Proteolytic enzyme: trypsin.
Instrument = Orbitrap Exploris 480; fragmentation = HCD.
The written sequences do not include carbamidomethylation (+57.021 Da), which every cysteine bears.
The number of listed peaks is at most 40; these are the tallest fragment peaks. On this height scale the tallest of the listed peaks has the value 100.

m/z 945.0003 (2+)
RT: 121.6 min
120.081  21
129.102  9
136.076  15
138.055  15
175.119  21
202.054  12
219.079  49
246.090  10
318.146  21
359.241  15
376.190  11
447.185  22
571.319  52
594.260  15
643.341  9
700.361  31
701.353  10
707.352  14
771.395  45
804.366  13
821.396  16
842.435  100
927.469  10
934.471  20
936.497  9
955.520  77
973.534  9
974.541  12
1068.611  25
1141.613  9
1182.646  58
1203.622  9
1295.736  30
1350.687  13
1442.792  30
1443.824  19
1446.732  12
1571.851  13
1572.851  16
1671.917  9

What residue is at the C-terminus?
Arginine, i.e. R.

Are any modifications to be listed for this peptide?
Yes. Reportable: oxidation on M2.

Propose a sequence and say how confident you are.
1. AM[Oxidation]VEFLNLIAAEPDIAR	very strong, 99%

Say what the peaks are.
y1 (175.119); y3 (359.241); y5 (571.319); y6 (700.361); y7 (771.395); y8 (842.435); y9 (955.520); y10 (1068.611); y11 (1182.646); y12 (1295.736); y13 (1442.792); y14 (1571.851); b2 (219.079); b3 (318.146); b4 (447.185); b5 (594.260); b6 (707.352); b7 (821.396); b8 (934.471); b6-64 (643.341); b7-17 (804.366); parent-17(2+) (936.497); immonium F (120.081); y14 13C (1572.851)